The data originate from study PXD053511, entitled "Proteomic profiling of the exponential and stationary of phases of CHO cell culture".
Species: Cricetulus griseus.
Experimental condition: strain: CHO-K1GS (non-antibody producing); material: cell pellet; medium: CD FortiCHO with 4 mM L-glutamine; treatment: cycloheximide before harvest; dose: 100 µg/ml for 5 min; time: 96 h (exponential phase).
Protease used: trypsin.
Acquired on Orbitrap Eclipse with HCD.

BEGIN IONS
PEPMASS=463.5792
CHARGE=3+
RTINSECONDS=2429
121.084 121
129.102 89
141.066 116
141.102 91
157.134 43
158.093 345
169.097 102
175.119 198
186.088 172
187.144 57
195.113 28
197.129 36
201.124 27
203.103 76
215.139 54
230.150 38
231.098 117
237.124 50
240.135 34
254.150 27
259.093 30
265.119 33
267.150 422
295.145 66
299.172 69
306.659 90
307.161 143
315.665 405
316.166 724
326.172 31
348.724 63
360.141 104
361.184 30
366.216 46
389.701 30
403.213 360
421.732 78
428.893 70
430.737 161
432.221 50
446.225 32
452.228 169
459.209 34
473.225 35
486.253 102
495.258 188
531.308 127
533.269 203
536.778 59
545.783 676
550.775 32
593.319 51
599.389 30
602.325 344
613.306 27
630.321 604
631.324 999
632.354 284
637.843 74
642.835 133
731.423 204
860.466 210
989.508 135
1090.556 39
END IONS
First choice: NALTEEVTKPMR (0.99)
Elemental formula: C58H101N17O20S
Calculated monoisotopic mass: 1387.7129 Da
Precursor error: +2.0 ppm
Intensity explained: 47%
Backbone bonds with an ion: 10 of 11
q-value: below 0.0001
Neutral mass: 1387.716 Da
Residues whose order the peaks leave open: P10-M11
Ions assigned: 158.093 is a2; 175.119 is y1; 186.088 is b2; 187.144 is int(LT-CO); 197.129 is int(LT-H2O); 201.124 is int(VT); 203.103 is int(TE-CO); 215.139 is int(LT); 230.150 is int(TK); 231.098 is int(TE); 259.093 is int(EE); 299.172 is b3; 360.141 is int(TEE); 366.216 is y6²⁺; 403.213 is y3; 421.732 is y7-H2O²⁺; 430.737 is y7²⁺; 459.209 is int(TEEV); 473.225 is int(LTEE); 486.253 is y8-H2O²⁺; 495.258 is y8²⁺; 531.308 is y4; 536.778 is y9-H2O²⁺; 545.783 is y9²⁺; 593.319 is y10-H2O²⁺; 602.325 is y10²⁺; 632.354 is y5; 637.843 is y11²⁺; 731.423 is y6; 860.466 is y7; 989.508 is y8; 1090.556 is y9